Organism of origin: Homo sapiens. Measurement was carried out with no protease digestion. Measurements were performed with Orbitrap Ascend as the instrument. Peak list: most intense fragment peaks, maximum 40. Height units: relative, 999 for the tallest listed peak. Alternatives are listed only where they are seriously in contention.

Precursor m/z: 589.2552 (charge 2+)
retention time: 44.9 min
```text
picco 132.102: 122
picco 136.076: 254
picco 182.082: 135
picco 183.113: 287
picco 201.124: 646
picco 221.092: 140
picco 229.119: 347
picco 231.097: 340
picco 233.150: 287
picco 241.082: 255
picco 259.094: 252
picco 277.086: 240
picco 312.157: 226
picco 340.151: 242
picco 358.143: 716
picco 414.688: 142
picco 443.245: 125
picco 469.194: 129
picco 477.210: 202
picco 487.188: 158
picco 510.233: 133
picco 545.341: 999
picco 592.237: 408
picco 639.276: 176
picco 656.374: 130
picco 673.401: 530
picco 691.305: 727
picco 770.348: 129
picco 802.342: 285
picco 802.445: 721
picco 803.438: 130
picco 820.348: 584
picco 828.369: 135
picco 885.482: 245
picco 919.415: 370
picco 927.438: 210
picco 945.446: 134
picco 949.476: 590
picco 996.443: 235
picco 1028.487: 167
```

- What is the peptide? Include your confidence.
  EEVEVDSHAY 0.99

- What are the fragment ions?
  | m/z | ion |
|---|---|
| 182.082 | y1 |
| 477.210 | y4 |
| 592.237 | y5 |
| 691.305 | y6 |
| 820.348 | y7 |
| 919.415 | y8 |
| 259.094 | b2 |
| 802.342 | y7-H2O |
| 241.082 | b2-H2O |
| 340.151 | b3-H2O |
| 469.194 | b4-H2O |
| 231.097 | a2 |
| 136.076 | Y immonium |